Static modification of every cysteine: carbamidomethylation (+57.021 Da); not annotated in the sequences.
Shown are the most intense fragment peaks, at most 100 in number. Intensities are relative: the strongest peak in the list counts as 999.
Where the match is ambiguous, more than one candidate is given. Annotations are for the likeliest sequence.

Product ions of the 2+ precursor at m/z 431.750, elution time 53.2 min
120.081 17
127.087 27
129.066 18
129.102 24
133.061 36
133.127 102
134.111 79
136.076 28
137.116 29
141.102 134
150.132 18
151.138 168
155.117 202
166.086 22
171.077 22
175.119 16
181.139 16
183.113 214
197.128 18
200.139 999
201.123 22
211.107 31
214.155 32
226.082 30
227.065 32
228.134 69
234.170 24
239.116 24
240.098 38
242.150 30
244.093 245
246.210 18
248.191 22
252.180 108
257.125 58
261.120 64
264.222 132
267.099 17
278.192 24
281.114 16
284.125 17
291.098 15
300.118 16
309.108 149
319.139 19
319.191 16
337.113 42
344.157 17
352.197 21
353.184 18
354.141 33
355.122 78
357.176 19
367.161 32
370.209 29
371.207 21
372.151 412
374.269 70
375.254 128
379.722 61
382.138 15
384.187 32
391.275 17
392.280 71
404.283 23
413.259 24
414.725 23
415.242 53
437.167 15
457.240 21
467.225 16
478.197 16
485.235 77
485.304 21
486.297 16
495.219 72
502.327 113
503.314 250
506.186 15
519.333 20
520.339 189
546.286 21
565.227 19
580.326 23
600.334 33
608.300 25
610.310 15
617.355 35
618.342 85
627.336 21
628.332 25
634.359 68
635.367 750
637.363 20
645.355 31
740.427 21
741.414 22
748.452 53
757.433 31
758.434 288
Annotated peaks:
151.138  y1
264.222  y2
392.280  y3
520.339  y4
635.367  y5
748.452  y6
228.134  b2
133.127  y1-18
134.111  y1-17
246.210  y2-18
374.269  y3-18
375.254  y3-17
502.327  y4-18
503.314  y4-17
617.355  y5-18
618.342  y5-17
211.107  b2-17
200.139  a2
214.155  internal-QI-28
242.150  internal-QI
244.093  internal-DQ
257.125  internal-QQ
357.176  internal-IDQ
370.209  internal-QQI
372.151  internal-DQQ
485.235  internal-IDQQ
Call: NIDQQIK[Label:2H(4)] (high)
Modified residues: a SILAC label on K7
Elemental formula: C36H59[2H]4N11O13
Share of listed intensity explained: 60%
Bond coverage: 6 of 6
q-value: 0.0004
From protein: Pre-mRNA-splicing factor 38B (PRPF38B, Q5VTL8)
Species: Homo sapiens

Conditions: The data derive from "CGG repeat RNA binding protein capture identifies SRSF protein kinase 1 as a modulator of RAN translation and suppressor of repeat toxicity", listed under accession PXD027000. In terms of species, the sample is from Homo sapiens. The study captures proteins bound to CGG repeat RNA inside cells to find regulators of repeat-associated non-AUG (RAN) translation in FXTAS. HEK293T cells were SILAC-labelled, with light cells expressing a PP7-tagged AUG-nLuc control RNA, medium cells a CGG100 repeat RNA and heavy cells a GGGGCC70 repeat RNA. Tagged RNAs were pulled down via FLAG-tagged PP7 coat protein under basal conditions or after thapsigargin-induced stress, in two independent experiments. Conditions of this sample: strain: HEK293T; material: cells; extract: FLAG pull-down of PP7-tagged RNA. The digest was prepared with trypsin. The instrument was Orbitrap Fusion, and the fragmentation method was HCD.